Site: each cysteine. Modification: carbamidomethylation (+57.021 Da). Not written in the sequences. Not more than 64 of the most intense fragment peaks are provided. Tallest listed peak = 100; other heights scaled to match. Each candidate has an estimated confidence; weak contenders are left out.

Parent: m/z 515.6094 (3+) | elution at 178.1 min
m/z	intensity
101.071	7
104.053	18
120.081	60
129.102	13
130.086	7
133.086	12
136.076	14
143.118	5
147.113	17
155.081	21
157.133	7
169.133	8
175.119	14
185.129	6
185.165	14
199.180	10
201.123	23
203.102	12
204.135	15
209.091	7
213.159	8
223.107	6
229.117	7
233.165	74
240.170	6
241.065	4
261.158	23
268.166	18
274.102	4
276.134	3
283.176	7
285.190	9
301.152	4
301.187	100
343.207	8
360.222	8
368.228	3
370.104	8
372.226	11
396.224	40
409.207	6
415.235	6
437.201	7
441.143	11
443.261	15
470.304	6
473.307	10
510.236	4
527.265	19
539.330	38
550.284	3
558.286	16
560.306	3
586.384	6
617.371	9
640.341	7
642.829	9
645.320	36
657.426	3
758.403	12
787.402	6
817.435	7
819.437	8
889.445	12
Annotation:
- y1 +K, 147.113
- y2 +G, 204.135
- y3 +P, 301.187
- y4 +A, 372.226
- y5 +A, 443.261
- y6 +D, 558.286
- y7 +S, 645.320
- y8 +L, 758.403
- y9 +M, 889.445
- y13++, 642.829
- b2 +FI, 261.158
- b4 +PG, 415.235
- y1-H2O, 129.102
- y1-NH3, 130.086
- y3-H2O, 283.176
- a2, 233.165
- int(PG), 155.081
- int(LS), 201.123
- int(IPG), 268.166
- int(SDA), 274.102
- int(PGLQ), 396.224
- int(PGLQM), 527.265
- imm(Q), 101.071
- imm(M), 104.053
- imm(F), 120.081
Interpretation: FIPGLQMLSDAAPGK 99%
Elemental formula: C70H113N17O20S | Calculated monoisotopic mass: 1543.8069 Da | Explained intensity: 64% | Residues the ladder does not order: F1-I2, P3-G4, L5-Q6

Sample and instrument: organism=Homo sapiens. Experimental condition: material: colorectal tissue, microdissected cells (FFPE); clinical group: adenoma. The sample was digested using trypsin. The fragments were produced by HCD.